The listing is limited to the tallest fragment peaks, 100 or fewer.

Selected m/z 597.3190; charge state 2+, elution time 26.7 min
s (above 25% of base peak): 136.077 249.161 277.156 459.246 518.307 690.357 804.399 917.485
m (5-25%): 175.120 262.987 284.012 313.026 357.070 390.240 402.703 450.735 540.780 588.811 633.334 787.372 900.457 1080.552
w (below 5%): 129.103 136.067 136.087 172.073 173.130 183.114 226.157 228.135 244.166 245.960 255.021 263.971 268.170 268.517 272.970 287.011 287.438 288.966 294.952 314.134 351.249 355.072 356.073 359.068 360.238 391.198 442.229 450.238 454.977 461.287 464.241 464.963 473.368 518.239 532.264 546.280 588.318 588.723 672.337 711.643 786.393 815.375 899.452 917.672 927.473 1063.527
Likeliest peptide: LYLNGDGTGKR (confidence 99%)
PTMs: none; Calculated mass: 1192.6200 Da; Mass error: +2.9 ppm; Cleavages seen: 9 of 10; From protein: TNF receptor-associated factor 1 (TRAF1, Q13077); Position in protein: 309-319; Taxon: Homo sapiens; Order not fixed by the main ion series: G9-K10
Annotated peaks: 136.08 imm Y | 172.07 internal NG | 175.12 y1 | 228.14 internal LN | 249.16 a2 | 277.16 b2 | 360.24 y3 | 390.24 b3 | 391.20 internal YLN | 402.70 y8²⁺ | 450.24 y9-H2O²⁺ | 450.74 y9-NH3²⁺ | 459.25 y9²⁺ | 461.29 y4 | 518.31 y5 | 532.26 y10-NH3²⁺ | 540.78 y10²⁺ | 588.32 parent-H2O²⁺ | 588.81 parent-NH3²⁺ | 633.33 y6 | 690.36 y7 | 786.39 y8-H2O | 787.37 y8-NH3 | 804.40 y8 | 900.46 y9-NH3 | 917.49 y9 | 1063.53 y10-NH3 | 1080.55 y10

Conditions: The sample material stems from Homo sapiens. Protein digestion was performed with trypsin. Ions fragmented via HCD.